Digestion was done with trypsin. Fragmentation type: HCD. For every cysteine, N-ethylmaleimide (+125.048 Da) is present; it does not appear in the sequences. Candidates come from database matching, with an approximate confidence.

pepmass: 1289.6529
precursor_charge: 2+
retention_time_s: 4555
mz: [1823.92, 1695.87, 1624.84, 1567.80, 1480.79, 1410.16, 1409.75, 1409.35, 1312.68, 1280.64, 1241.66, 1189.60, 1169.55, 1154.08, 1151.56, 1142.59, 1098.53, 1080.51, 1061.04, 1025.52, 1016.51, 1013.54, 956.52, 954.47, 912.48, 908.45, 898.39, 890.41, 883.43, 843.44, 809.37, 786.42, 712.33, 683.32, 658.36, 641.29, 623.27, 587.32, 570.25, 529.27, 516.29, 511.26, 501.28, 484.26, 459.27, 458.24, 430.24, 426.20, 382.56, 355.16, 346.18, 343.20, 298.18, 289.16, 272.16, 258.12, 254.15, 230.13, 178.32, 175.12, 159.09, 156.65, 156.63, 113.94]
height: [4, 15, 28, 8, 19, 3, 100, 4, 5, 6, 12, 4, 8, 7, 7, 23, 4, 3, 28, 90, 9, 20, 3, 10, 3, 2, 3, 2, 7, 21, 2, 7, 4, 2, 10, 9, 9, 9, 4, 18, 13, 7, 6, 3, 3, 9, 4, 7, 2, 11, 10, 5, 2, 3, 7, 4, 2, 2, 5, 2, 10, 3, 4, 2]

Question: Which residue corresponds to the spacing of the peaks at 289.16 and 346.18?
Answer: The match is glycine (G): gap 57.02, residue mass 57.02.

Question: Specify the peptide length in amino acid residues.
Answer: It has 29 residues.

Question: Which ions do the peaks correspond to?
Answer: 175.12 (y(1) +R), 289.16 (y(3) +GG), 346.18 (y(4) +G), 459.27 (y(5) +L), 516.29 (y(6) +G), 587.32 (y(7) +A), 658.36 (y(8) +A), 786.42 (y(10) +GA), 843.44 (y(11) +G), 956.52 (y(12) +L), 1013.54 (y(13) +G), 1142.59 (y(14) +E), 1241.66 (y(15) +V), 1312.68 (y(16) +A), 1409.75 (y(17) +P), 1480.79 (y(18) +A), 1567.80 (y(19) +S), 1624.84 (y(20) +G), 1695.87 (y(21) +A), 1823.92 (y(22) +Q), 912.48 (y(22)^2), 1025.52 (y(24)^2 +PE), 1061.04 (y(25)^2 +A), 1154.08 (y(26)^2 +W), 1189.60 (y(27)^2 +A), 272.16 (b(3) +SLA), 458.24 (b(4) +W), 529.27 (b(5) +A), 883.43 (b(8) +PEQ), 954.47 (b(9) +A), 1098.53 (b(11) +GS), 1169.55 (b(12) +A), 1016.51 (y(24)-H2O^2), 254.15 (b(3)-H2O), 511.26 (b(5)-H2O), 1080.51 (b(11)-H2O), 1151.56 (b(12)-H2O), 430.24 (a(4)), 501.28 (a(5)), 1280.64 (parent-H2O^2), 230.13 (int. AW-CO), 258.12 (int. AW), 355.16 (int. PEQ), 426.20 (int. APEQ), 570.25 (int. PEQAGS), 159.09 (Imm-W)

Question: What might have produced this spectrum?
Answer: SLAWAPEQAGSAPAVEGLGGAAAGLGGGR - secure

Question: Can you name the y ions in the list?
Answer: y1, y3, y4, y5, y6, y7, y8, y10, y11, y12, y13, y14, y15, y16, y17, y18, y19, y20, y21, y22, y24, y25, y26 and y27.

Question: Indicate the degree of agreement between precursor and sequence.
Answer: The theoretical m/z is 1289.6541, which gives an error of -0.9 ppm.

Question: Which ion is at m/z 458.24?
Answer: The ion observed at m/z 458.24 is b(4). It represents the first 4 residues (SLAW), charge 1+.

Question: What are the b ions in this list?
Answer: b3, b4, b5, b8, b9, b11 and b12.